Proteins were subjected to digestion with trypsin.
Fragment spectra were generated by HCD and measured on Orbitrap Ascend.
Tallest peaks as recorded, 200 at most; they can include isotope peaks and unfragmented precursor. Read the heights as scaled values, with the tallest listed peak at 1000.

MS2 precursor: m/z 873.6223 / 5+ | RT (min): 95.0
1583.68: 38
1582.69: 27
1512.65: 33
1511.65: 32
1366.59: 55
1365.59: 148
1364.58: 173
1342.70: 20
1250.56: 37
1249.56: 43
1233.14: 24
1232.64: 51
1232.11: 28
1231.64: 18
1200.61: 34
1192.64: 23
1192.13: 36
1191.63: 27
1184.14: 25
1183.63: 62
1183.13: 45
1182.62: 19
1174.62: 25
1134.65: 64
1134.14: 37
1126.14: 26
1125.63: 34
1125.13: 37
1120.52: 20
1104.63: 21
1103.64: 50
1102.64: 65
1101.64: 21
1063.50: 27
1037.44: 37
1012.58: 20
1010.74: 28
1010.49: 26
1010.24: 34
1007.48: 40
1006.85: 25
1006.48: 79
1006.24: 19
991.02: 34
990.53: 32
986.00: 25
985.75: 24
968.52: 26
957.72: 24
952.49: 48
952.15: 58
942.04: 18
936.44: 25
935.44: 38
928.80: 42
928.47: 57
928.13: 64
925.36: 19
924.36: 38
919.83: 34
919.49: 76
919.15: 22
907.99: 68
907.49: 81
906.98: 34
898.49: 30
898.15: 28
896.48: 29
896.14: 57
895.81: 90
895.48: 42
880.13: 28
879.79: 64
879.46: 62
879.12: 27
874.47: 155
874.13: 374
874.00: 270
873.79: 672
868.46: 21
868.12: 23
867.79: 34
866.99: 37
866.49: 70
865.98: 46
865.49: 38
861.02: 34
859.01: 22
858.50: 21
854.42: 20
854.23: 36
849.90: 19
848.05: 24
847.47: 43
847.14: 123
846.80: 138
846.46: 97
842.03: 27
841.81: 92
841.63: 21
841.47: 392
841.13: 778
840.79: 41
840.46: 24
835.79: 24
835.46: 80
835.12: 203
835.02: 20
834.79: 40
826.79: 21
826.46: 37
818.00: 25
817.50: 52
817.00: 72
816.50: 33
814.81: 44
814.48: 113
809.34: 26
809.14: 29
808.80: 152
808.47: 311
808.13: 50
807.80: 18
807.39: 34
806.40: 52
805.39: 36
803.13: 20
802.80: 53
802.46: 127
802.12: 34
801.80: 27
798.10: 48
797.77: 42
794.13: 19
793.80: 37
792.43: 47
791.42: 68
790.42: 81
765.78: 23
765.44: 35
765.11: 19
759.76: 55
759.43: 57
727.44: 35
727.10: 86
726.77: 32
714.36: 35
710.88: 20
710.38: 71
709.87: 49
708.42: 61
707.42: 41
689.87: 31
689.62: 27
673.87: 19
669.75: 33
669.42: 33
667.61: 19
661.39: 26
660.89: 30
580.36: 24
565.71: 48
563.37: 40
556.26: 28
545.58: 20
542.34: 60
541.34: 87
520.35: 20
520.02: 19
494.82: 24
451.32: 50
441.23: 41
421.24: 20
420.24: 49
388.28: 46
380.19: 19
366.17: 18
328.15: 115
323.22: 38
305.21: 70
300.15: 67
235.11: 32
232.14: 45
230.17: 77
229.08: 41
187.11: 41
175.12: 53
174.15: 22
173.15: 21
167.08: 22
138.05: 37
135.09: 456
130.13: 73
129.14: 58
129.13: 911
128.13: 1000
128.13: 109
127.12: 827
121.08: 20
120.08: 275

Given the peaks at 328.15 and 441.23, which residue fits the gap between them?
The step is 113.08; leucine or isoleucine (L/I) has residue mass 113.08 and matches it.

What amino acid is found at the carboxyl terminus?
Lysine, written K.

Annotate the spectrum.
451.32  y1+ +K(tmtpro)
580.36  y2+ +E
563.37  y4++ +LK(tmtpro)
520.02  y5+++ +K(tmtpro)
848.05  y6++ +H
565.71  y6+++
759.43  y11+++
797.77  y12+++ +D
879.12  y14+++ +DE
928.13  y15+++ +M(ox)
229.08  b2+ +(ac)-AD
328.15  b3+ +V
441.23  b4+ +L
556.26  b5+ +D
806.40  b7+ +LH
935.44  b8+ +E
1006.48  b9+ +A
1063.50  b10+ +G
1120.52  b11+ +G
1249.56  b12+ +E
1364.58  b13+ +D
1511.65  b14+ +F
1582.69  b15+ +A
1342.70  y15-H3PO4++
300.15  a3+
366.17  internal-DLH
380.19  internal-LHE
120.08  F immonium
305.21  intact tag
127.12  tag reporter
128.13  tag reporter
128.13  tag reporter
129.13  tag reporter
129.14  tag reporter
130.13  tag reporter
121.08  F immonium iso1
520.35  y5+++ iso1
759.76  y11+++ iso1
798.10  y12+++ iso1
807.39  b7+ iso1
879.46  y14+++ iso1
879.79  y14+++ iso2
880.13  y14+++ iso3
928.47  y15+++ iso1
928.80  y15+++ iso2
936.44  b8+ iso1
1007.48  b9+ iso1
1250.56  b12+ iso1
1365.59  b13+ iso1
1366.59  b13+ iso2
1512.65  b14+ iso1
1583.68  b15+ iso1

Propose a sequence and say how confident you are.
(ac)-ADVLDLHEAGGEDFAM(ox)DEDGDES(ph)IHK(tmtpro)LK(tmtpro)EK(tmtpro)
Probability correct: 0.99

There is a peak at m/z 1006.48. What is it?
At m/z 1006.48 the ion is b9+, which denotes the first 9 residues (ADVLDLHEA), charge 1+.

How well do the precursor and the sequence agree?
Error in ppm: -6.3 (calculated m/z 873.6278).

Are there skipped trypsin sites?
Total missed: 2 (after K26 and K28).

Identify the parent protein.
RNA-binding protein 8A (RBM8A, Q9Y5S9, Homo sapiens), residues 2 to 31; number of other genes with the same peptide: 1.